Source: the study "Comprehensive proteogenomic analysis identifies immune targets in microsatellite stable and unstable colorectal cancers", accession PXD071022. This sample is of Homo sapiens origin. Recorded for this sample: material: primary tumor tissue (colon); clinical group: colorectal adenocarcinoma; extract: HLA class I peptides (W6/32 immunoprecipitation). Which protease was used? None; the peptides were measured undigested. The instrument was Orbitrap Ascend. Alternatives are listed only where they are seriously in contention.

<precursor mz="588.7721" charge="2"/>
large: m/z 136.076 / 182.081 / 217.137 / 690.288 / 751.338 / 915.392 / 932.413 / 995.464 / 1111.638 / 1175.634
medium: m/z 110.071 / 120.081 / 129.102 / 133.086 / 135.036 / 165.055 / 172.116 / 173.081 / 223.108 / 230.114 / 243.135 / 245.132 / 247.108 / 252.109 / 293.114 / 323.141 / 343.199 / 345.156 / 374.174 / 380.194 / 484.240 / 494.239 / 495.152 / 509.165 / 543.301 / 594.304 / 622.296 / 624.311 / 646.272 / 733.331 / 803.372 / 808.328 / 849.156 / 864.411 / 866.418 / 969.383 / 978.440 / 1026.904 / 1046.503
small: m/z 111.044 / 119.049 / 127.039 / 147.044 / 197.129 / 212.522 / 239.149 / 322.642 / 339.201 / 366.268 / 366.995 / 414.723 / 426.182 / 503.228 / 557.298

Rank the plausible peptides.
* MIELHNQEY (prob. 0.99)

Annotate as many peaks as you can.
imm. H 110.071, imm. Y 136.076, y_1 182.081, a_2 217.137, internal-IE 243.135, b_2 245.132, internal-HN 252.109, y_2-H2O 293.114, b_3 374.174, internal-ELH 380.194, internal-ELHN 494.239, b_5 624.311, y_5 690.288, y_6 803.372, b_7 866.418, y_7-NH3 915.392, y_7 932.413, b_8-NH3 978.440, b_8 995.464

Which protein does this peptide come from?
Procathepsin L (CTSL, P07711), residues 58 to 66.